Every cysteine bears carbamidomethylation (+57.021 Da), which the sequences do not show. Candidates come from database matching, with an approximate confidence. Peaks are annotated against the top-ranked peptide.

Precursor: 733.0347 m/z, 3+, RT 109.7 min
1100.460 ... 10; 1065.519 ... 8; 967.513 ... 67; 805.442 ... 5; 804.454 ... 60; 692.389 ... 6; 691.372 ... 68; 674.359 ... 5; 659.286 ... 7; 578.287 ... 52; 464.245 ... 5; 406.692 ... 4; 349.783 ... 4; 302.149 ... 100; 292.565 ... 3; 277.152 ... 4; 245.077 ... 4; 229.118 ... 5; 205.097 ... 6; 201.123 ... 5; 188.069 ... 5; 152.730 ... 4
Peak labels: 464.245 (y4) | 578.287 (y5) | 691.372 (y6) | 804.454 (y7) | 967.513 (y8) | 229.118 (b2) | 659.286 (b6) | 201.123 (a2) | 245.077 (internal DE) | 277.152 (internal LY)
Candidate: IDESDVLDETLYLLNTSTR
P(correct): 90%
PTMs: none
Molecular formula: C94H153N23O37
Bonds covered: 7 of 18
From protein: Uncharacterized protein (SMACR_01306, A0A8S8ZXV2)
Location: 223-241
Taxon: Sordaria macrospora
Neutral mass: 2196.082 Da

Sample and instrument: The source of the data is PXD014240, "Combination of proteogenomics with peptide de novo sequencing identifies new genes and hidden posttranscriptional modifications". Biological source: Sordaria macrospora. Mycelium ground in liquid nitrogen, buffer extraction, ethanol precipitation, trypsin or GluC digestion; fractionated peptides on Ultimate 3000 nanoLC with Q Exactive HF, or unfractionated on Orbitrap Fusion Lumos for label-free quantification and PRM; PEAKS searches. Sample conditions: strain: R19027 (wild type); genotype: wild type; genome: PRJNA391581; material: mycelium; time: 7 days; medium: BMM liquid medium; method: trypsin digestion, pH 8. The digestion used trypsin.